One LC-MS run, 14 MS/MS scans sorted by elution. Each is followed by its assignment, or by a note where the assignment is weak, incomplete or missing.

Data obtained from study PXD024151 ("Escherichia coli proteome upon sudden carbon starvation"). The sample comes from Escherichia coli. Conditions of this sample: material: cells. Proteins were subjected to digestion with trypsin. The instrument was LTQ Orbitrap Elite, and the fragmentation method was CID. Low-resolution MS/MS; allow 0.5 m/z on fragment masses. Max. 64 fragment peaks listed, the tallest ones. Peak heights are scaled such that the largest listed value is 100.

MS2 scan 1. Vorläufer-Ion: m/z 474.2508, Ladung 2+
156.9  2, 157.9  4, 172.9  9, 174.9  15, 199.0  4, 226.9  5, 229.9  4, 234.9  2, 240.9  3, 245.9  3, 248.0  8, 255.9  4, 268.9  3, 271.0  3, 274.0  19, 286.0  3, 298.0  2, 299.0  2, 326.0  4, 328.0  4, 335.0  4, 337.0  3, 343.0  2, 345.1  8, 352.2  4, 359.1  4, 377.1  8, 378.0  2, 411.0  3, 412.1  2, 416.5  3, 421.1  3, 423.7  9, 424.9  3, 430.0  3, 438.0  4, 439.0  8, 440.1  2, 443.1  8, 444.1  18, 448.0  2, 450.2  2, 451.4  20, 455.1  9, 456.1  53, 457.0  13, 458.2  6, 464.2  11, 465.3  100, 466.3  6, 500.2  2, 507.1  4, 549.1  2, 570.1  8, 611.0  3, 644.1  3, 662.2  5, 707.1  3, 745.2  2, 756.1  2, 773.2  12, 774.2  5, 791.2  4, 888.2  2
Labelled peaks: 157.9 is y1-17, 174.9 is y1, 268.9 is b2-17, 343.0 is y3-18, 430.0 is y4-18, 465.3 is prec-18^2+, 500.2 is b4, 549.1 is y5, 570.1 is b5-17, 662.2 is y6, 756.1 is b7-17, 773.2 is b7, 791.2 is y7
Suggested sequence: RELTSGER
Estimated confidence: very strong
Calculated monoisotopic mass: 946.4832 Da; Precursor mass error: +4.0 ppm; Bond coverage: 5 of 7; Order not fixed by the main ion series: S5-E7

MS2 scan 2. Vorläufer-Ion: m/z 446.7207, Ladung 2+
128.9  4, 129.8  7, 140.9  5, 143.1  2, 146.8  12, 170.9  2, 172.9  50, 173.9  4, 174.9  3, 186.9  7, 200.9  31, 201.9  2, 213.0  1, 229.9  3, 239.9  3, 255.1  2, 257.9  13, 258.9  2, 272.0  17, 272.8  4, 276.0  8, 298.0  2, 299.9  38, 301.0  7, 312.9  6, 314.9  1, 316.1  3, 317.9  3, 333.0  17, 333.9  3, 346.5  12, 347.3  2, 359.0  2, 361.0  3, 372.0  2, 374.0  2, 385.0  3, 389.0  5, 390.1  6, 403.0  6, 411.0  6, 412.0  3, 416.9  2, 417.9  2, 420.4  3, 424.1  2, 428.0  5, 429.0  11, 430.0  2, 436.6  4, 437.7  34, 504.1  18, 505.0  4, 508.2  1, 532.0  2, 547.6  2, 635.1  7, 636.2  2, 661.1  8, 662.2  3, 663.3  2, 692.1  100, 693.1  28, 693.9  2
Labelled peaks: 172.9 is a2, 174.9 is y1, 200.9 is b2, 229.9 is a3, 239.9 is b3-18, 257.9 is b3, 276.0 is y2, 346.5 is y6^2+, 389.0 is b4, 390.1 is y3, 403.0 is y7^2+, 437.7 is prec-18^2+, 504.1 is y4, 505.0 is y4 iso1, 635.1 is y5, 636.2 is y5 iso1, 692.1 is y6, 693.1 is y6 iso1
Suggested sequence: SLGMNNTR
Estimated confidence: very strong
Calculated monoisotopic mass: 891.4233 Da; Precursor mass error: +4.0 ppm; Bond coverage: 7 of 7; Order not fixed by the main ion series: none

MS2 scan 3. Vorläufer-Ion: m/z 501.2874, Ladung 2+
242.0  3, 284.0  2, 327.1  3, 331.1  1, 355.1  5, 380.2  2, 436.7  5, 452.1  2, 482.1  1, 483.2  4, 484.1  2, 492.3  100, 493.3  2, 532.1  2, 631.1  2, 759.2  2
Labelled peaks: 380.2 is y7^2+, 436.7 is y8^2+, 452.1 is b4-18, 492.3 is prec-18^2+, 532.1 is y5, 631.1 is y6
Suggested sequence: EIKVNVGDK
Estimated confidence: weak
Alternatives: ELKVNVGDK (weak)
I/L variants: identical fragment masses.

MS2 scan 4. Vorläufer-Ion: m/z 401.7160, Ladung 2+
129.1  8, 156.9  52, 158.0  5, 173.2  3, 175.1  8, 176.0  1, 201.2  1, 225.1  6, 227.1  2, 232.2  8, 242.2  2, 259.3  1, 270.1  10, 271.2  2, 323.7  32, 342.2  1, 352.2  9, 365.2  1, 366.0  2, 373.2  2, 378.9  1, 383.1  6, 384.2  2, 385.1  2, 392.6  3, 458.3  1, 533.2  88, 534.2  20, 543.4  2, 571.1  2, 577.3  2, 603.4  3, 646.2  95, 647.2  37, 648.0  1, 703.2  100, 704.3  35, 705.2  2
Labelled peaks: 175.1 is y1, 232.2 is y2, 392.6 is prec-18^2+, 543.4 is a5
Suggested sequence: QPFTPGR
Estimated confidence: strong
Calculated monoisotopic mass: 801.4133 Da; Precursor mass error: +5.1 ppm; Bond coverage: 2 of 6; Order not fixed by the main ion series: Q1-P5

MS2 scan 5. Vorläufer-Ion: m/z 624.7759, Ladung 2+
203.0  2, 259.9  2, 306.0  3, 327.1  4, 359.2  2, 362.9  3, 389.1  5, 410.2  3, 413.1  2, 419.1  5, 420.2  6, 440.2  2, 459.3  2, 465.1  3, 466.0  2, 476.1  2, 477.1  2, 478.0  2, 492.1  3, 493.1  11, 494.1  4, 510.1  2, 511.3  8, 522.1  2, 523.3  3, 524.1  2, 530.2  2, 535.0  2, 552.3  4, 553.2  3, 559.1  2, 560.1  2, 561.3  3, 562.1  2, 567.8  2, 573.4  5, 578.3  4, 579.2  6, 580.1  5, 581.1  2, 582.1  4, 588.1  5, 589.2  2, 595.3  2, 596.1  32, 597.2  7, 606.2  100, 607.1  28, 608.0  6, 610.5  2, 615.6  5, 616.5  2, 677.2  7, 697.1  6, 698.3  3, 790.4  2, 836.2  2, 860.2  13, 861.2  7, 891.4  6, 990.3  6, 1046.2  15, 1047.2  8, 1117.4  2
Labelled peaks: 203.0 is b2, 259.9 is b3, 306.0 is y2, 389.1 is b4, 419.1 is y3, 582.1 is y4, 615.6 is prec-18^2+, 697.1 is y5, 698.3 is y5 iso1, 860.2 is y6, 861.2 is y6 iso1, 1046.2 is y8, 1047.2 is y8 iso1, 1117.4 is y9
Suggested sequence: MAGEYDYLMR
Estimated confidence: strong
Calculated monoisotopic mass: 1247.5315 Da; Precursor mass error: +4.6 ppm; Bond coverage: 8 of 9; Order not fixed by the main ion series: M9-R10

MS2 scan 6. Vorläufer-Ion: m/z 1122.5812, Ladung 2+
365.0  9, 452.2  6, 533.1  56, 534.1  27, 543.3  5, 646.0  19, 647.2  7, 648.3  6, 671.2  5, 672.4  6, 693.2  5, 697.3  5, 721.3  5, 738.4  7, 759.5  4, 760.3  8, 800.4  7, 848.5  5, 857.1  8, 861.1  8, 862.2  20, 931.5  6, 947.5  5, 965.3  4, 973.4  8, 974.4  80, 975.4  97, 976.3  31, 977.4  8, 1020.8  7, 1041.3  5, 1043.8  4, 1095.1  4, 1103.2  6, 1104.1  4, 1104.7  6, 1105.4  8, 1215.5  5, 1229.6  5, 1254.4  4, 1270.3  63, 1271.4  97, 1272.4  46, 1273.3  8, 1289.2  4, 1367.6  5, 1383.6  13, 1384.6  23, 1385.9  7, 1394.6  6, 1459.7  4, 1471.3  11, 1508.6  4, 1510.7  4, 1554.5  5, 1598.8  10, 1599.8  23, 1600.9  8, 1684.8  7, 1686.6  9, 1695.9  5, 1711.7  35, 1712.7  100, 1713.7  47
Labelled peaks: 365.0 is y3, 533.1 is y5, 543.3 is b5-18, 646.0 is y6, 647.2 is y6 iso1, 760.3 is b7, 974.4 is b9 or y9, 1270.3 is y12, 1383.6 is y13 or b13, 1598.8 is b15, 1711.7 is b16
Suggested sequence: RAGLYAQTLPAQLSQLPAC[Carbamidomethyl]GE
Estimated confidence: strong
Calculated monoisotopic mass: 2243.1369 Da; Precursor mass error: +4.9 ppm; Bond coverage: 5 of 20; Order not fixed by the main ion series: R1-Q7, T8-L9, P10-Q15, P17-A18, C19-E21

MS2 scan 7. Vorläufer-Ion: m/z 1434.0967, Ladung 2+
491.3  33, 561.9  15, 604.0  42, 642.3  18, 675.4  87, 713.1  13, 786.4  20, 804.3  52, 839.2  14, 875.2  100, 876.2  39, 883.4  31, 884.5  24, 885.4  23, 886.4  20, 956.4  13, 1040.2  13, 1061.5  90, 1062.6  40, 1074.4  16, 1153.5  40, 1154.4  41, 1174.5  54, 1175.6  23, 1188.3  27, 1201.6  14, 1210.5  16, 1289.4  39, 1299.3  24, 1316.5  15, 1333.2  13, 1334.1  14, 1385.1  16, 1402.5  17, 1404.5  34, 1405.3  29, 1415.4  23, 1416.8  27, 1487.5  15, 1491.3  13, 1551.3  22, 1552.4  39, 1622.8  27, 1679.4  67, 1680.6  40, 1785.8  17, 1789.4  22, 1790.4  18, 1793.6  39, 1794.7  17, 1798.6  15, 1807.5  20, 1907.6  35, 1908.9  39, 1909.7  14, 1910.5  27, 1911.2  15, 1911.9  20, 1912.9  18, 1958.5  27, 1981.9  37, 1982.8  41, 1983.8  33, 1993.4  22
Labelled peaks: 491.3 is y4, 561.9 is b5, 604.0 is y5, 675.4 is y6, 713.1 is b7-17, 804.3 is y7, 875.2 is y8, 876.2 is y8 iso1, 1061.5 is y9, 1062.6 is y9 iso1, 1074.4 is b10, 1153.5 is y21^2+, 1174.5 is y10, 1175.6 is y10 iso1, 1188.3 is b11, 1201.6 is y22-18^2+, 1210.5 is y22^2+, 1289.4 is y11, 1299.3 is b13-17, 1316.5 is b13, 1333.2 is y24^2+, 1404.5 is y12, 1551.3 is y13, 1622.8 is y14, 1679.4 is y15, 1680.6 is y15 iso1, 1789.4 is b17-17, 1790.4 is b17-17 iso1, 1793.6 is y16, 1794.7 is y16 iso1, 1907.6 is y17
Suggested sequence: SDMNNPADDNNGAM[Oxidation]DDLWAEALSEQK
Estimated confidence: very strong
Calculated monoisotopic mass: 2866.1658 Da; Precursor mass error: +4.6 ppm; Bond coverage: 17 of 25; Order not fixed by the main ion series: S1-D2, M3-N4, P6-D9, S23-K26

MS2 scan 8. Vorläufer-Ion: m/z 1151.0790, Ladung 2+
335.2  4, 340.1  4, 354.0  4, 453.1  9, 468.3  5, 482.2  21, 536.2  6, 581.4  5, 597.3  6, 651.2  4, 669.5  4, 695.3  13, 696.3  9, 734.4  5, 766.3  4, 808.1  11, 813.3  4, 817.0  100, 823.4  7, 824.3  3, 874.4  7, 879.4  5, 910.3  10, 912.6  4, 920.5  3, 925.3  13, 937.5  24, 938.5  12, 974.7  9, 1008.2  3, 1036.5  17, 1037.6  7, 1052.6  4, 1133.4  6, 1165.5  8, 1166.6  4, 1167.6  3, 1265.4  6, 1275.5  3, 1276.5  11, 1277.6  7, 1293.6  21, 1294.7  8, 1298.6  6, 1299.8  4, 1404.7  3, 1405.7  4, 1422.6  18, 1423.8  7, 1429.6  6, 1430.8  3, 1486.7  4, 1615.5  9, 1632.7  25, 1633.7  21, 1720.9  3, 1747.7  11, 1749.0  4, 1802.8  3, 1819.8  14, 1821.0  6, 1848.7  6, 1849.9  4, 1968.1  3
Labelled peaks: 335.2 is y3, 354.0 is b3, 453.1 is b4, 482.2 is y4, 536.2 is b5-18, 581.4 is y5, 651.2 is b6-18, 695.3 is y6, 766.3 is b7, 817.0 is y14^2+, 823.4 is y7, 824.3 is y7 iso1, 874.4 is y15^2+, 879.4 is b8, 910.3 is b16^2+, 920.5 is y8-17, 925.3 is y16^2+, 937.5 is y8, 938.5 is y8 iso1, 974.7 is y17^2+, 1036.5 is y9, 1037.6 is y9 iso1, 1165.5 is y10, 1166.6 is y10 iso1, 1265.4 is b11, 1275.5 is y11-18, 1276.5 is y11-17, 1277.6 is y11-17 iso1, 1293.6 is y11, 1294.7 is y11 iso1, 1404.7 is y12-18, 1405.7 is y12-17, 1422.6 is y12, 1423.8 is y12 iso1, 1632.7 is y14, 1633.7 is y14 iso1, 1720.9 is b15, 1747.7 is y15, 1802.8 is b16-17, 1819.8 is b16
Suggested sequence: [Gln->pyro-Glu]-QEIVTDPLEQEVNKNVFMGK
Estimated confidence: very strong
Calculated monoisotopic mass: 2300.1358 Da; Precursor mass error: +3.3 ppm; Bond coverage: 15 of 19; Order not fixed by the main ion series: Q1-I3, M18-K20

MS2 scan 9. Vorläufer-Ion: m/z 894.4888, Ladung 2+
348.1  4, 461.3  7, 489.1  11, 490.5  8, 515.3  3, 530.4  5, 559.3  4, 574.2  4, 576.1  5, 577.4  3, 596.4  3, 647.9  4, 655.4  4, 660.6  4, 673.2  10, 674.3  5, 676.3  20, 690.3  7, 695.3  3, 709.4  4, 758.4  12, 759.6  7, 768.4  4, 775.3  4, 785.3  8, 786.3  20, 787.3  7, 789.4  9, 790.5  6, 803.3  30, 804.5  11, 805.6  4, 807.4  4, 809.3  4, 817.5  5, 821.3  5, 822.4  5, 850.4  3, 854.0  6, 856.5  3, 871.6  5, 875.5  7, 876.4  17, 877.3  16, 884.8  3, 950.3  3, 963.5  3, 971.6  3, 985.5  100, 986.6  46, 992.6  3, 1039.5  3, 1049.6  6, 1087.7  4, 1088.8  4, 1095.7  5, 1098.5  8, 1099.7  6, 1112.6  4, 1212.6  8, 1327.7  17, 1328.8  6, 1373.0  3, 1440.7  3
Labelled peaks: 348.1 is b3, 461.3 is b4, 576.1 is b5, 673.2 is b6-17, 674.3 is b6-17 iso1, 676.3 is y6, 690.3 is b6, 775.3 is a7, 785.3 is b7-18, 786.3 is b7-17, 787.3 is b7-17 iso1, 789.4 is y7, 803.3 is b7, 804.5 is b7 iso1, 985.5 is y9, 986.6 is y9 iso1, 1098.5 is y10, 1099.7 is y10 iso1, 1112.6 is b10, 1212.6 is y11, 1327.7 is y12, 1328.8 is y12 iso1, 1440.7 is y13
Suggested sequence: SPYLDNLPVISVDLSR
Estimated confidence: very strong
Calculated monoisotopic mass: 1786.9465 Da; Precursor mass error: +9.2 ppm; Bond coverage: 7 of 15; Order not fixed by the main ion series: S1-Y3, P8-V9, S11-R16

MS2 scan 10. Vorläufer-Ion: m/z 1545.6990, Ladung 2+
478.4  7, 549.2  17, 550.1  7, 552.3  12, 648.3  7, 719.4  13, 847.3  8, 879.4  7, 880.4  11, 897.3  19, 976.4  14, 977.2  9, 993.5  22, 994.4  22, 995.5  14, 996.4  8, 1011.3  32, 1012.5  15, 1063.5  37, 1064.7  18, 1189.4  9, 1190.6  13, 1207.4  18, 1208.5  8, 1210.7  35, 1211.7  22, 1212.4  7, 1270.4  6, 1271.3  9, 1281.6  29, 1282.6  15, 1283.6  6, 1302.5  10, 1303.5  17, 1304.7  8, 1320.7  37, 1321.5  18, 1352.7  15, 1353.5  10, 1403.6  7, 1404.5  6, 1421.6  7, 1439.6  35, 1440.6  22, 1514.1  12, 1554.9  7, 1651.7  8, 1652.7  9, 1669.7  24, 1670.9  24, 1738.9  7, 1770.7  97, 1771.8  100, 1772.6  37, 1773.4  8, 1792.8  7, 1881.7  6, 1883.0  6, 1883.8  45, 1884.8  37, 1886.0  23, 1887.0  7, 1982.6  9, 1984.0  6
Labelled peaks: 549.2 is y5, 550.1 is y5 iso1, 552.3 is b5, 648.3 is y6, 719.4 is y7, 847.3 is y8, 879.4 is b8-18, 897.3 is b8, 976.4 is y9, 977.2 is y9 iso1, 994.4 is b9-17, 995.5 is b9-17 iso1, 1011.3 is b9, 1012.5 is b9 iso1, 1063.5 is y10, 1064.7 is y10 iso1, 1189.4 is b11-18, 1190.6 is b11-17, 1207.4 is b11, 1208.5 is b11 iso1, 1210.7 is y11, 1211.7 is y11 iso1, 1281.6 is y12, 1282.6 is y12 iso1, 1302.5 is b12-18, 1303.5 is b12-17, 1304.7 is b12-17 iso1, 1320.7 is b12, 1321.5 is b12 iso1, 1352.7 is y13, 1403.6 is b13-18, 1439.6 is y14, 1440.6 is y14 iso1, 1651.7 is b15 or y16-18, 1669.7 is y16, 1738.9 is b16, 1770.7 is y17, 1771.8 is y17 iso1, 1792.8 is b17-17, 1883.8 is y18, 1884.8 is y18 iso1
Suggested sequence: MGTM[Oxidation]DPTFNPVITDDSAAFSEQAVAAMEK
Estimated confidence: moderate
Alternatives: M[Oxidation]GTMDPTFNPVITDDSAAFSEQAVAAMEK (very weak)
Same sequence; the site is what is uncertain.

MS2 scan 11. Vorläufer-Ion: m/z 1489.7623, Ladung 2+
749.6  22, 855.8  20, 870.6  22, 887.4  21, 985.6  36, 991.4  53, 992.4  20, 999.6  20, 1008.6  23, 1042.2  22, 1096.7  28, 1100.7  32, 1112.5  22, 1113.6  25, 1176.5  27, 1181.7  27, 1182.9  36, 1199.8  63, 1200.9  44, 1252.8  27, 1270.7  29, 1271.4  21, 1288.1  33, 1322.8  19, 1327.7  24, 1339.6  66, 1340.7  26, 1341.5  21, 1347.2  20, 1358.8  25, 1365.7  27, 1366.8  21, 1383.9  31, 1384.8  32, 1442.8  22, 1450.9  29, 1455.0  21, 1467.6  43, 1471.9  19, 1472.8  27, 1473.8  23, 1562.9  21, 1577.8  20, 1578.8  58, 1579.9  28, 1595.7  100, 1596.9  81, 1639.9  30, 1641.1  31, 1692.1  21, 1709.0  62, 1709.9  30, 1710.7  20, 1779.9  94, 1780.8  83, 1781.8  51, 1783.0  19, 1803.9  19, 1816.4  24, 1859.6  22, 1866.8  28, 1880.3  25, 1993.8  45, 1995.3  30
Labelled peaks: 749.6 is y7, 985.6 is b10, 991.4 is y9, 992.4 is y9 iso1, 1100.7 is b11, 1176.5 is y11, 1181.7 is b12-18, 1199.8 is b12, 1200.9 is b12 iso1, 1270.7 is b13, 1339.6 is y12, 1340.7 is y12 iso1, 1347.2 is y25^2+, 1365.7 is b14-18, 1366.8 is b14-18 iso1, 1383.9 is b14, 1384.8 is b14 iso1, 1467.6 is y13, 1577.8 is y14-18, 1595.7 is y14, 1596.9 is y14 iso1, 1639.9 is b16, 1641.1 is b16 iso1, 1709.0 is y15, 1709.9 is y15 iso1, 1779.9 is y16, 1780.8 is y16 iso1, 1993.8 is y18
Suggested sequence: DAVTSAQAQLDVAIQQYNANQAM[Oxidation]ILGTK
Estimated confidence: strong
Calculated monoisotopic mass: 2977.4815 Da; Precursor mass error: +9.6 ppm; Bond coverage: 11 of 27; Order not fixed by the main ion series: D1-V3, T4-L10, N18-A19, N20-Q21, A22-K28

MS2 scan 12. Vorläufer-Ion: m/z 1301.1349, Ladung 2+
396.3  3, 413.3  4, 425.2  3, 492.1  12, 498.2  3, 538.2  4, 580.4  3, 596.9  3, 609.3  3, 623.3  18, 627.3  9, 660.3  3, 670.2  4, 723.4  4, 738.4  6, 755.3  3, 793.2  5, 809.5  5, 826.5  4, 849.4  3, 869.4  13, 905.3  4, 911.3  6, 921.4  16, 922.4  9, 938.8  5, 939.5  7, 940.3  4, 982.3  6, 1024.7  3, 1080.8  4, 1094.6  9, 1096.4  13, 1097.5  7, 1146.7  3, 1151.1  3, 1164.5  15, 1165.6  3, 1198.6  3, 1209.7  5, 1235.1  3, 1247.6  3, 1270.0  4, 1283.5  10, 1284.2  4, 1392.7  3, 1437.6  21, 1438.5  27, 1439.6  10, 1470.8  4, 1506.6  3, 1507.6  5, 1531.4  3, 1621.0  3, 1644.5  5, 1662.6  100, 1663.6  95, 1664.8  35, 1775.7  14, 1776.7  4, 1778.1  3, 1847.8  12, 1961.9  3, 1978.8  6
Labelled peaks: 396.3 is b4-18, 492.1 is y4, 623.3 is y5 or b6-17, 755.3 is b7, 826.5 is b8, 869.4 is y7, 911.3 is a9, 921.4 is b9-18, 939.5 is b9, 940.3 is b9 iso1, 982.3 is y8, 1094.6 is y19^2+, 1096.4 is y9, 1097.5 is y9 iso1, 1151.1 is y20^2+, 1164.5 is b11, 1165.6 is b11 iso1, 1209.7 is y10, 1392.7 is b13, 1437.6 is y12, 1644.5 is y14-18, 1662.6 is y14, 1663.6 is y14 iso1, 1775.7 is y15, 1776.7 is y15 iso1, 1978.8 is b18
Suggested sequence: AQTLPEDALPQPMLNLMDMPGYR
Estimated confidence: very strong
Calculated monoisotopic mass: 2600.2437 Da; Precursor mass error: +4.4 ppm; Bond coverage: 12 of 22; Order not fixed by the main ion series: A1-T3, P5-D7, P10-Q11, P12-M13, M17-D18, P20-R23

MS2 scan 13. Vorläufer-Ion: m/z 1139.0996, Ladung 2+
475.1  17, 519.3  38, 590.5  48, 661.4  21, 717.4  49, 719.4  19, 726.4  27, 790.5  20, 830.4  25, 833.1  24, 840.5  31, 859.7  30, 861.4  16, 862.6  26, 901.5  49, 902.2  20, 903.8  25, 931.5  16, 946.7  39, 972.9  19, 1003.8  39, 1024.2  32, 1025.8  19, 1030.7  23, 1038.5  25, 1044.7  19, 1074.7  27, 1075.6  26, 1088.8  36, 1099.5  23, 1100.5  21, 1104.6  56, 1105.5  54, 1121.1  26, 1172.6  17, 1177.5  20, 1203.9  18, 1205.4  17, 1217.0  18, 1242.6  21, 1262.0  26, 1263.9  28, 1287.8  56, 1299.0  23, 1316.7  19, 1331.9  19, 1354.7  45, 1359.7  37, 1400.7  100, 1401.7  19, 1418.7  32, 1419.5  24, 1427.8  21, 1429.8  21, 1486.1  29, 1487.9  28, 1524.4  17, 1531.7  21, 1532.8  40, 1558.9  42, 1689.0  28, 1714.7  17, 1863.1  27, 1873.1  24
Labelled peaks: 519.3 is y5, 590.5 is y6, 661.4 is y7, 790.5 is y8, 859.7 is b8-18, 861.4 is y9, 1088.8 is y11, 1217.0 is y12, 1287.8 is y13, 1400.7 is y14, 1401.7 is y14 iso1, 1487.9 is b14, 1531.7 is y15, 1863.1 is y18
Suggested sequence: IVTTPAYMLAQNIAEAASGIDK
Estimated confidence: very strong
Calculated monoisotopic mass: 2276.1722 Da; Precursor mass error: +5.4 ppm; Bond coverage: 11 of 21; Order not fixed by the main ion series: I1-T4, P5-Y7, N12-I13, S18-K22

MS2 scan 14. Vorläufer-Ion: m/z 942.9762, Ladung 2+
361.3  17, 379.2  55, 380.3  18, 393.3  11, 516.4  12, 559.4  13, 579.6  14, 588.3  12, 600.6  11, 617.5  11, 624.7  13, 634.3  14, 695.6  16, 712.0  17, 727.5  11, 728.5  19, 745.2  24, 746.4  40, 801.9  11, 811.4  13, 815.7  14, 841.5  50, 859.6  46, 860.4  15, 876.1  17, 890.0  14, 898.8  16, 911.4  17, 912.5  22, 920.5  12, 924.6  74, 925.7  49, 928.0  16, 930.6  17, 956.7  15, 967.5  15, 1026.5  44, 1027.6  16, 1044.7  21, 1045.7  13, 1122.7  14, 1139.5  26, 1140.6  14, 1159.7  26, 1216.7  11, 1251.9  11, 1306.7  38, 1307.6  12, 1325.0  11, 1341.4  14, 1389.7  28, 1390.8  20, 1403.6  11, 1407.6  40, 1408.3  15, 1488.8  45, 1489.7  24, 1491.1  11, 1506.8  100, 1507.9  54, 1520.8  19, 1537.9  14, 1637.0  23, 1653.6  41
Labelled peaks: 361.3 is y3-18, 379.2 is y3, 380.3 is y3 iso1, 516.4 is b5, 579.6 is y5, 617.5 is b6, 728.5 is b7-18, 746.4 is b7, 841.5 is y7, 859.6 is b8, 912.5 is b9-18, 930.6 is b9, 1026.5 is y9, 1027.6 is y9 iso1, 1044.7 is b10, 1045.7 is b10 iso1, 1139.5 is y10, 1140.6 is y10 iso1, 1159.7 is b11, 1306.7 is b12, 1307.6 is b12 iso1, 1389.7 is b13-18, 1390.8 is b13-18 iso1, 1407.6 is b13, 1488.8 is b14-18, 1489.7 is b14-18 iso1, 1506.8 is b14, 1507.9 is b14 iso1, 1520.8 is y14-17, 1537.9 is y14, 1637.0 is b15-17, 1653.6 is b15
Suggested sequence: SIFPATELANDFTVFNV
Estimated confidence: very strong
Calculated monoisotopic mass: 1883.9305 Da; Precursor mass error: +3.9 ppm; Bond coverage: 12 of 16; Order not fixed by the main ion series: S1-F3, P4-A5, N16-V17